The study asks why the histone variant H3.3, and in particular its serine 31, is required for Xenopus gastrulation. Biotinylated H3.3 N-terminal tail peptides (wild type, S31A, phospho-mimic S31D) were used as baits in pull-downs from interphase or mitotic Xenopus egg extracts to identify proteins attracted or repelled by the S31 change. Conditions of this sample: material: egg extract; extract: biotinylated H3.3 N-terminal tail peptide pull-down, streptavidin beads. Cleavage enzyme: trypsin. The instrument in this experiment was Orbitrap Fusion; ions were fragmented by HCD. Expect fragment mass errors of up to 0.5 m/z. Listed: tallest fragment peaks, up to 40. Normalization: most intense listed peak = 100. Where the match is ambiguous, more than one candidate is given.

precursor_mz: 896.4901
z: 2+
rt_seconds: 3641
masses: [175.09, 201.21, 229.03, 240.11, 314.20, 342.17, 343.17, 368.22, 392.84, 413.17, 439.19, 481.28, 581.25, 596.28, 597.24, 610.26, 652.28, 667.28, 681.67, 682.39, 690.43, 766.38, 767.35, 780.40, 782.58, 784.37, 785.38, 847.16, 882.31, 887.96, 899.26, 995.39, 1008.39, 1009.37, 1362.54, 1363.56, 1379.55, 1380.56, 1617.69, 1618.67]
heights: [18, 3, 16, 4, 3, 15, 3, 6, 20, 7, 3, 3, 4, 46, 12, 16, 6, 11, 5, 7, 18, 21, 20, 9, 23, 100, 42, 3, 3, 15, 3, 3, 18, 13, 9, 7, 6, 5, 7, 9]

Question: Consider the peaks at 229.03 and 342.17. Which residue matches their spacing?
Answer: It works out to 113.14, which fits leucine or isoleucine (L/I) (residue mass 113.08).

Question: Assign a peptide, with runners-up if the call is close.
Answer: VEIAPAAQLDPQLRDR
Confidence: firm, 99%
Next best: -

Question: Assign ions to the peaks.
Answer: 784.37 -> y6, 785.38 -> y6 isotope, 782.58 -> y14(2+), 766.38 -> y6-H2O, 1008.39 -> b10, 690.43 -> y12(2+), 175.09 -> y1, 229.03 -> b2, 342.17 -> b3, 1009.37 -> b10 isotope, 780.40 -> b8, 413.17 -> b4, 1617.69 -> b15, 652.28 -> b7, 1379.55 -> y12, 1380.56 -> y12 isotope, 581.25 -> b6, 882.31 -> y7-NH3, 899.26 -> y7, 847.16 -> y15(2+), 201.21 -> a2, 995.39 -> y8-NH3, 314.20 -> a3